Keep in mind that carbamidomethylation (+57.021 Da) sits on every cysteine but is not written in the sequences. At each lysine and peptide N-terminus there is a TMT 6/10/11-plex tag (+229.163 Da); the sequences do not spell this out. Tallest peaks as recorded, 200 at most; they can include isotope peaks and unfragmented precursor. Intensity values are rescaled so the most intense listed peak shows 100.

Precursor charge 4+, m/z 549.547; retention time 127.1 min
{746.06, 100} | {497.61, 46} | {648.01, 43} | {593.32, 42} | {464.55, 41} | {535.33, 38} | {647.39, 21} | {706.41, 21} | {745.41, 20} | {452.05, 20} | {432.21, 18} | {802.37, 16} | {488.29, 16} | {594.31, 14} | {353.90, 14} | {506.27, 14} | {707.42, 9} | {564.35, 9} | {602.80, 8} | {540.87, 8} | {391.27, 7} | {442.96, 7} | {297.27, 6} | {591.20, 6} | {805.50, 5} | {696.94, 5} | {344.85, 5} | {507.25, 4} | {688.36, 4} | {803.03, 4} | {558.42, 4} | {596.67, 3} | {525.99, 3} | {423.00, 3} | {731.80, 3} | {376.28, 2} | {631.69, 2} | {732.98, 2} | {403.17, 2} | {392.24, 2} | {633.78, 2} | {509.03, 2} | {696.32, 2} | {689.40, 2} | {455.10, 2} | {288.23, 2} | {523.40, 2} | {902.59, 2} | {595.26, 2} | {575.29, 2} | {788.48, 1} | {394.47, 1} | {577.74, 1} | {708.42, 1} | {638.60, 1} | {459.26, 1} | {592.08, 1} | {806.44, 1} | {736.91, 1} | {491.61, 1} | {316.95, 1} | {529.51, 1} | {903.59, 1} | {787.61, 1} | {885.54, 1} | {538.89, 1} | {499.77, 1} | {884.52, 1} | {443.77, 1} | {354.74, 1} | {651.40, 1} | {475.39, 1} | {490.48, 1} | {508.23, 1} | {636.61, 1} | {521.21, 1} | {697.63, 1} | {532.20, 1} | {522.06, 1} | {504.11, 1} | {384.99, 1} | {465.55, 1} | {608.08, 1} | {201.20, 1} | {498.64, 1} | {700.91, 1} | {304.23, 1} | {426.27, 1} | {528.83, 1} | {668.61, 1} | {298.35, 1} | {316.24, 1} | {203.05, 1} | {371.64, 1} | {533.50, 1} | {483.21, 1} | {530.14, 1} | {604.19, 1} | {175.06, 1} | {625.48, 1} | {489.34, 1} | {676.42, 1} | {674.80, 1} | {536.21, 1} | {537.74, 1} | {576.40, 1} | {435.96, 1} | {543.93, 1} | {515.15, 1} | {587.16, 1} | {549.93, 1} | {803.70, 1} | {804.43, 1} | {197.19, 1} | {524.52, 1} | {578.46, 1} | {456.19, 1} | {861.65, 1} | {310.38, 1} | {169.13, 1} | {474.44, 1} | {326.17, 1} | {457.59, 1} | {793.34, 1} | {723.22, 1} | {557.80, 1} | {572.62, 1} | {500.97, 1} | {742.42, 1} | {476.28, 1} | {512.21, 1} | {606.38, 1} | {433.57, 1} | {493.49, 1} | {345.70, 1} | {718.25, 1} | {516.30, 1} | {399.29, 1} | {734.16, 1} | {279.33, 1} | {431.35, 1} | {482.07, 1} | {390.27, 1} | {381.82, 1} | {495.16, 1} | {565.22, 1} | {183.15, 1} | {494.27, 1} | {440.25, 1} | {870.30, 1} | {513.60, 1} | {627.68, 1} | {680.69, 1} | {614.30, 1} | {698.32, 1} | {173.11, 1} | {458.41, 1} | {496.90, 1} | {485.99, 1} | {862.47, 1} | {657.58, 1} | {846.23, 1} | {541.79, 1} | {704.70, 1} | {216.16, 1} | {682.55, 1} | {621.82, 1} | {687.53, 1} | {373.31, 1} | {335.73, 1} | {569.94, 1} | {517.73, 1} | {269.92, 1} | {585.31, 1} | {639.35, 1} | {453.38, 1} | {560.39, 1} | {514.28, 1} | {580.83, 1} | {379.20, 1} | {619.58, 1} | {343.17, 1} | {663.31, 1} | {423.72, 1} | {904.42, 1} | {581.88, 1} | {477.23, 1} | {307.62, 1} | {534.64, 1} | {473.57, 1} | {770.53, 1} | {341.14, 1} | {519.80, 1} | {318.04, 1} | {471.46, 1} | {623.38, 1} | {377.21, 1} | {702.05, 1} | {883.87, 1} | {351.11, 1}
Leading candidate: LLHSFHSELPVLSDSER - confident
Modifications: only the fixed ones
Chemical formula: C95[13C]4H156N25[15N]O30
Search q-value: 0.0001
Protein: Nuclear pore complex protein Nup88 (NUP88, Q99567)
Residues: 643-659
Protein's organism: Homo sapiens
Neutral mass: 2194.159 Da
Peak assignments: b11 3+ = 497.61 | y5 = 593.32 | b10 3+ = 464.55 | y14 3+ or b12 3+ = 535.33 | b9 2+ = 647.39 | y6 = 706.41 | b11 2+ = 745.41 | y8 2+ = 452.05 | b9 3+ = 432.21 | y14 2+ or b12 2+ = 802.37 | y4-H2O = 488.29 | y5 iso1 = 594.31 | y6 2+ = 353.90 | y4 = 506.27 | y6 iso1 = 707.42 | y3 = 391.27 | y8-H2O 2+ = 442.96 | y7 = 805.50 | y4 iso1 = 507.25 | y6-H2O = 688.36 | y3 iso1 = 392.24 | y6-H2O iso1 = 689.40 | y7 iso1 = 806.44 | y4-H2O iso1 = 489.34

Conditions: Sample origin: Homo sapiens. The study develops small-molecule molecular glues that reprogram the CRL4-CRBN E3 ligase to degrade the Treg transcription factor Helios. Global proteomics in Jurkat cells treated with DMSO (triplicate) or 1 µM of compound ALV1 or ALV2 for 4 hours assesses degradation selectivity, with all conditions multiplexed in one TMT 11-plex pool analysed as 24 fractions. The sample: run type: fraction series; strain: Jurkat; material: cells; health: T-cell acute lymphoblastic leukemia cell line; time: 4 hours; tmt channels: vehicle (DMSO) x3, ALV1 1 µM, ALV2 1 µM; fraction: 19. Enzyme used for proteolysis: trypsin. Fragmentation: CID; instrument: Orbitrap Fusion Lumos. Fragment masses are of low resolution, good to about 0.5 m/z.